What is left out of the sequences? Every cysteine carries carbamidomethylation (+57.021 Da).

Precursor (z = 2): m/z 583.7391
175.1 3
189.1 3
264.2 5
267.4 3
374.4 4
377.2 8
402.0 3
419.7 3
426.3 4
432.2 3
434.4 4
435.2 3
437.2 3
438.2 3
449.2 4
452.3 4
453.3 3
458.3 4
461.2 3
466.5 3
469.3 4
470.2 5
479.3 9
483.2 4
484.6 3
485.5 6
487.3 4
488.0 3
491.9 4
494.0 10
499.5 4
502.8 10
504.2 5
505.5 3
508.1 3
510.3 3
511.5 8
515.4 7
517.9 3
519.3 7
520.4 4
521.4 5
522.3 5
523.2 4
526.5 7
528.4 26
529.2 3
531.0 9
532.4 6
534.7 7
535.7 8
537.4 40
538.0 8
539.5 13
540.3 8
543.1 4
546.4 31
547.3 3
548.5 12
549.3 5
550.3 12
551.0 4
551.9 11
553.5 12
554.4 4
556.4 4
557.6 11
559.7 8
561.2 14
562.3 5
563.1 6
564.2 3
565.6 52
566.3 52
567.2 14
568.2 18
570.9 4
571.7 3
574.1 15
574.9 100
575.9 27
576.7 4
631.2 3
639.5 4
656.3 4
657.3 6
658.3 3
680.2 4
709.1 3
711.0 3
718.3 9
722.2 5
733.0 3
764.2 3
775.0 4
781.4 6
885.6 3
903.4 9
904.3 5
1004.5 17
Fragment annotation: 264.2 [y3 +TSG], 449.2 [y5 +GQ], 680.2 [y8 +SGS], 487.3 [b4], 574.1 [b5 +S], 631.2 [b6 +G], 718.3 [b7 +S], 903.4 [b9 +GQ], 1004.5 [b10 +T], 502.8 [b10(2+)], 537.4 [b11-H2O(2+)], 574.9 [parent-H2O(2+)], 904.3 [b9 13C]
Match: GHYESGSGQTSG (very high, 99%)
Modified residues: none
Calculated monoisotopic mass: 1165.4636 Da
Precursor mass error: +0.0 ppm
Matched intensity: 26%
Backbone bonds with an ion: 6 of 11
From protein: Hornerin (HRNR, Q86YZ3)
Neutral mass: 1165.464 Da
Termini: one end was not made by the enzyme

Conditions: Organism(s): Homo sapiens. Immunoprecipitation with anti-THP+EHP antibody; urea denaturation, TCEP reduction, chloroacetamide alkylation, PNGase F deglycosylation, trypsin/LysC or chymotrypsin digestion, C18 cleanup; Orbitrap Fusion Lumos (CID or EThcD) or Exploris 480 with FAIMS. The digestion used trypsin. The data were collected using CID fragmentation. Fragments were measured at unit resolution, so match them within 0.5 m/z.